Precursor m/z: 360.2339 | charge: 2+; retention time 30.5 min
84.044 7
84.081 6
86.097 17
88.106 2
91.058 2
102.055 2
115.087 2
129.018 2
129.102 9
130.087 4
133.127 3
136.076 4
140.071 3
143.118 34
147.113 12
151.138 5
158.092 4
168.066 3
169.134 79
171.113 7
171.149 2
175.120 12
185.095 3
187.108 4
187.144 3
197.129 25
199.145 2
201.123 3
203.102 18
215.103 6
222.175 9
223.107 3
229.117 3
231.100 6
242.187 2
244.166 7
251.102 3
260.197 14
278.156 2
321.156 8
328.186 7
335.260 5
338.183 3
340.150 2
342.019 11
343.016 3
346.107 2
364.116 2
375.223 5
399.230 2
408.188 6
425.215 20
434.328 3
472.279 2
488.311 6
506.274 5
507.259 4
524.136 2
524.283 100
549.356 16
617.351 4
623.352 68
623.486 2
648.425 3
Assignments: 151.138 y(1), 222.175 y(2), 335.260 y(3), 434.328 y(4), 549.356 y(5), 648.425 y(6), 171.113 b(2), 133.127 y(1)-H2O, 143.118 a(2), 86.097 imm L/I
Putative peptide: AVDVLAK(+4.03) (strong, 95%)
Chemical formula: C32H54[2H]4N8O10 | Mass error: +0.8 ppm | Bonds covered: 6 of 6 | Observed mass: 718.453 Da | Order not shown by the fragments: none

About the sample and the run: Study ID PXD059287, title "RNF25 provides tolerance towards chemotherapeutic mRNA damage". The sample originates from Homo sapiens. Sample conditions: strain: HAP1; material: cells; dose: 5 µM; time: 4 hours; extract: diGly (ubiquitin remnant) peptide enrichment. Peptides were produced with trypsin as the protease. Spectra were recorded on Q Exactive Plus using HCD fragmentation.